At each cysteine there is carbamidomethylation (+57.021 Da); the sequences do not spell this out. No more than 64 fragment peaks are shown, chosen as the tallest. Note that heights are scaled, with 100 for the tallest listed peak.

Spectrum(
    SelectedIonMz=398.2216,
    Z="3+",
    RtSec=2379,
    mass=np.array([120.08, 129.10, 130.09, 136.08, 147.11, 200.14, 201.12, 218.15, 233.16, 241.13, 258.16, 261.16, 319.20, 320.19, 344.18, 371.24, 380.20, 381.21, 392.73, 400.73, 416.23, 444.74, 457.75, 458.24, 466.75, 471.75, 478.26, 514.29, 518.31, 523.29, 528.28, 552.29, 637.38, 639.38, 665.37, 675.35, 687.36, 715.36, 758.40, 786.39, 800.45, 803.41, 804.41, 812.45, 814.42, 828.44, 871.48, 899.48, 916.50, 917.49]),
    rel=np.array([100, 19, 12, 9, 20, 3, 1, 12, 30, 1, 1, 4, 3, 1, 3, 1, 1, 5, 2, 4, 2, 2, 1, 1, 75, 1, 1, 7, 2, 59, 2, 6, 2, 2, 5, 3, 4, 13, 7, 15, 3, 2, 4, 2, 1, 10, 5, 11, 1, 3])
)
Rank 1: FLTRFFYAK
Certainty: 0.99
PTMs: none
Calculated monoisotopic mass: 1191.6441 Da
Precursor error: -0.9 ppm
Residues the ladder does not order: none
Assignments: imm. F 120.08; y1-18 129.10; y1-17 130.09; imm. Y 136.08; y1 147.11; y2-18 200.14; y2-17 201.12; y2 218.15; a2 233.16; internal TR 258.16; b2 261.16; internal LTR 371.24; y3 381.21; y6^2 416.23; y7-18^2 457.75; y7-17^2 458.24; y7^2 466.75; y8-18^2 514.29; b4 518.31; y8^2 523.29; y4 528.28; internal TRFF 552.29; a5 637.38; b5 665.37; y5 675.35; b6 812.45; y6-17 814.42

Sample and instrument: Sample details: run type: standard. The method of fragmentation was HCD. Origin: chemical peptide synthesis.